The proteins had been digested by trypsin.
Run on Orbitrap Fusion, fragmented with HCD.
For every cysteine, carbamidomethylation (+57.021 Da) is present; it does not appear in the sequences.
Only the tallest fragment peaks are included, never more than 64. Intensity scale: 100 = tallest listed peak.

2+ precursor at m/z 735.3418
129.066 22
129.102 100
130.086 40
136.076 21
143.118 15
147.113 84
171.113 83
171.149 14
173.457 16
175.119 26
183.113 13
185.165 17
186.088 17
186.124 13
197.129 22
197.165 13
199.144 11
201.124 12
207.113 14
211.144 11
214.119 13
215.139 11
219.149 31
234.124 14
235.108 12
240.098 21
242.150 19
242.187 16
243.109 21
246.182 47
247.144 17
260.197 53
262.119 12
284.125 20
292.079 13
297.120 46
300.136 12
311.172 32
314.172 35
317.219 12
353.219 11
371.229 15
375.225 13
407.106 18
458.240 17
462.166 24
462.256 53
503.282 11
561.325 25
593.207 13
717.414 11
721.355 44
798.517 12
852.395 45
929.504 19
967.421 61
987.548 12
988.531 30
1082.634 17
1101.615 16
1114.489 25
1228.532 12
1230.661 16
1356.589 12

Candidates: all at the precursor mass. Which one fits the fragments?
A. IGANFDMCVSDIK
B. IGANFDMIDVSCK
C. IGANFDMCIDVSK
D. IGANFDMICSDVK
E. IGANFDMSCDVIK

Answer: A

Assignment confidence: 99%
Fragment matches:
| m/z | ion |
|---|---|
| 147.113 | y(1) |
| 260.197 | y(2) |
| 375.225 | y(3) |
| 462.256 | y(4) |
| 561.325 | y(5) |
| 721.355 | y(6) |
| 852.395 | y(7) |
| 967.421 | y(8) |
| 1114.489 | y(9) |
| 1228.532 | y(10) |
| 1356.589 | y(12) |
| 171.113 | b(2) |
| 242.150 | b(3) |
| 129.102 | y(1)-H2O |
| 130.086 | y(1)-NH3 |
| 242.187 | y(2)-H2O |
| 143.118 | a(2) |
| 243.109 | int. GAN |
| 407.106 | int. DMC |
| 462.166 | int. CVSD |